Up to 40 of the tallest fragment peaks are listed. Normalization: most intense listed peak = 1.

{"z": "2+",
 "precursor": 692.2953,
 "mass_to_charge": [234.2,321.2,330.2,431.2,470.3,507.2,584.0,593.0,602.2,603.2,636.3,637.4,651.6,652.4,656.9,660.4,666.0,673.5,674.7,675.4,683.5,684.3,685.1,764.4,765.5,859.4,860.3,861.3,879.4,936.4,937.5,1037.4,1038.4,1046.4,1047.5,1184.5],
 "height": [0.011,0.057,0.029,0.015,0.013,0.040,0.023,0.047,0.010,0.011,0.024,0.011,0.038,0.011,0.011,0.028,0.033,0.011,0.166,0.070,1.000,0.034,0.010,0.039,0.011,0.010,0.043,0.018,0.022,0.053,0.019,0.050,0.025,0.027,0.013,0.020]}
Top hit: QAM(ox)TGDQEWSSK [firm]
Elemental formula: C56H86N16O23S
Precursor mass error: -0.9 ppm
Bond coverage: 9 of 11
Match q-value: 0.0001
Peak assignments:
| m/z | ion |
|---|---|
| 234.2 | y(2) |
| 321.2 | y(3) |
| 330.2 | b(3)-NH3 |
| 507.2 | y(4) |
| 593.0 | y(10)++ |
| 602.2 | b(6)-H2O |
| 603.2 | b(6)-NH3 |
| 636.3 | y(5) |
| 637.4 | y(5) isotope |
| 683.5 | parent-H2O++ |
| 764.4 | y(6) |
| 765.5 | y(6) isotope |
| 860.3 | b(8)-NH3 |
| 879.4 | y(7) |
| 936.4 | y(8) |
| 937.5 | y(8) isotope |
| 1037.4 | y(9) |
| 1038.4 | y(9) isotope |
| 1046.4 | b(9)-NH3 |
| 1047.5 | b(9)-NH3 isotope |
| 1184.5 | y(10) |

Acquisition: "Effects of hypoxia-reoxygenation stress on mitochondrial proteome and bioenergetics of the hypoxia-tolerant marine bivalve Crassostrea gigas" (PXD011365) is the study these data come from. Organism of origin: Magallana gigas. Conditions of this sample: material: gill mitochondria; extract: phosphoprotein-enriched mitochondrial proteins. The proteins underwent trypsin digestion. MS2 resolution: low (0.5 m/z tolerance).